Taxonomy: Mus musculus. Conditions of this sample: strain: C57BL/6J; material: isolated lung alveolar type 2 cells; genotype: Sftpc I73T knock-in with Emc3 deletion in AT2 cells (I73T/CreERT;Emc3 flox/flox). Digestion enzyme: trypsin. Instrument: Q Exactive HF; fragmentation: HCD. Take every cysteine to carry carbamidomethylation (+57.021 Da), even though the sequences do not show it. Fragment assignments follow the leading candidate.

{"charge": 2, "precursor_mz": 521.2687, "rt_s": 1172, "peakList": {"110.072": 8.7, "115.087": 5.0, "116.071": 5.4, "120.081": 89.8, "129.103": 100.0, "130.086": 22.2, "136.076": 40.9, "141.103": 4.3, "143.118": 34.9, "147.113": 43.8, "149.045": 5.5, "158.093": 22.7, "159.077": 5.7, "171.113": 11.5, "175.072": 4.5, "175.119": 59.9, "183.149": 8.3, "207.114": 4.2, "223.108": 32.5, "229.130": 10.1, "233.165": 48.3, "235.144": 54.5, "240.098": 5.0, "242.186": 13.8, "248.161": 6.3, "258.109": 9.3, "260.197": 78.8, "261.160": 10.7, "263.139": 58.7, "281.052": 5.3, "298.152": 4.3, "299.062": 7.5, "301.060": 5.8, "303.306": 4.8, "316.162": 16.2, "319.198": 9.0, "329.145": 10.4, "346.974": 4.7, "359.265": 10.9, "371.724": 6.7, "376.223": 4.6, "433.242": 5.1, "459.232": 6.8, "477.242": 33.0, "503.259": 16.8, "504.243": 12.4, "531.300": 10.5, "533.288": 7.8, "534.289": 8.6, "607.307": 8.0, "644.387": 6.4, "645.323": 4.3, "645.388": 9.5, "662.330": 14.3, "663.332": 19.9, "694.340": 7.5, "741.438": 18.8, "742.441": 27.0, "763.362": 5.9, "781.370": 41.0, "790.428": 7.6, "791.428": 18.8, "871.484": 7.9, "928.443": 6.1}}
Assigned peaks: 147.113 is y1 +K | 248.161 is y2 +T | 319.198 is y3 +A | 433.242 is y4 +N | 607.307 is y6 +SS | 694.340 is y7 +S | 781.370 is y8 +S | 928.443 is y9 +F | 261.160 is b2 +LF | 129.103 is y1-H2O | 130.086 is y1-NH3 | 763.362 is y8-H2O | 504.243 is b5-H2O | 233.165 is a2 | 120.081 is imm. F
Top candidate: LFSSSSNATK
ID confidence: high, 90%
Runners-up: -
PTMs: none | Formula: C44H72N12O17 | Mass error: +8.6 ppm | Explained intensity: 35% | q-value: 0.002 | Taxon: Mus musculus | Observed mass: 1040.523 Da | Residues whose order the peaks leave open: none